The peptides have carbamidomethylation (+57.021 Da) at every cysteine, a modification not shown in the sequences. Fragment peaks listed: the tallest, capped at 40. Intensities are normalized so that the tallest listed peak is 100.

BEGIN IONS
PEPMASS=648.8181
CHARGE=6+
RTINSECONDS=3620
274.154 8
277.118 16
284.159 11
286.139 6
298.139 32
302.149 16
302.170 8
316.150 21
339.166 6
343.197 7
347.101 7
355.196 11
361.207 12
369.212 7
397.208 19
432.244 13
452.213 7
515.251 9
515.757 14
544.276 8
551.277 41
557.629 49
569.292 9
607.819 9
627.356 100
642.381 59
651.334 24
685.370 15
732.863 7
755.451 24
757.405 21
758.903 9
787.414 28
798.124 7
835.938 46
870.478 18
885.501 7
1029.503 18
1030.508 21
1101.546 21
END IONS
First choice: DVTVTAIGIGDMFHEKHESENLYSIACDKPQQVR (90%)
PTMs: only the fixed ones | Monoisotopic mass: 3886.8618 Da | Precursor error: +0.8 ppm | Intensity explained: 52% | Cleavages seen: 9 of 33 | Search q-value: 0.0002 | Species: Homo sapiens | Order taken from the database: D1-T3, V4-G8, I9-L22, C27-D28, P30-R34
What each peak is: 284.159: int. TVT-18 | 286.139: int. IGD | 298.139: b3-18 | 302.170: int. TVT | 316.150: b3 | 343.197: int. TAIG | 347.101: int. ACD | 397.208: b4-18 | 515.757: y8^2 | 551.277: y9^2 | 569.292: b6-18 | 607.819: y10^2 | 627.356: y5 | 651.334: y11^2 | 732.863: y12^2 | 755.451: y6 | 757.405: b8 | 1030.508: y8 | 1101.546: y9

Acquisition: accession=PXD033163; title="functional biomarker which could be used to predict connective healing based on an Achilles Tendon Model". The sample originates from Homo sapiens. Conditions of this sample: material: Achilles tendon biopsy; clinical group: acute Achilles tendon rupture; method: C18 nanoLC, Q Exactive HF, data-dependent HCD. Peptides were generated by digestion with trypsin. Fragmentation: HCD.